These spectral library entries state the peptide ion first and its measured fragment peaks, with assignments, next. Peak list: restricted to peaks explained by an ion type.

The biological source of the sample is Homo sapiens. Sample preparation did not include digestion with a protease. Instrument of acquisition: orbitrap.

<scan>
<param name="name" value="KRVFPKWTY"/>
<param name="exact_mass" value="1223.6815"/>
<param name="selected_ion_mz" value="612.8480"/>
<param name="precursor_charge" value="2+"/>
<mz_values>120.08 136.08 159.09 182.08 226.16 283.13 288.13 469.21 472.29 513.31 531.35 756.49 914.57 924.56 942.57 1015.62 1043.62 1224.69</mz_values>
<intensity_values>949 812 1294 834 472 1714 886 184 336 188 746 5288 3123 2004 5508 1095 4961 10000</intensity_values>
<annotation>"Imm-F" "Imm-Y" "Imm-W" "y1" "internal-PK" "y2" "internal-WT" "y3" "internal-VFPK" "b8-18^2" "b4" "b6" "a7" "b7-18" "b7" "a8" "b8" "p"</annotation>
</scan>
Certainty: near certain, 99%

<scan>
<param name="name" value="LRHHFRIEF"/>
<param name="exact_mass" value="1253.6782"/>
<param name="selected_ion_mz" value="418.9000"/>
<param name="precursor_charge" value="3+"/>
<mz_values>110.07 120.08 166.09 253.17 270.19 379.26 407.25 424.72 564.32 711.38</mz_values>
<intensity_values>7739 10000 3459 621 944 595 803 983 1098 5503</intensity_values>
<annotation>"Imm-H" "Imm-F" "y1" "b2-17" "b2" "a3" "b3" "y6^2" "y4" "y5"</annotation>
</scan>
Certainty: near certain, 99%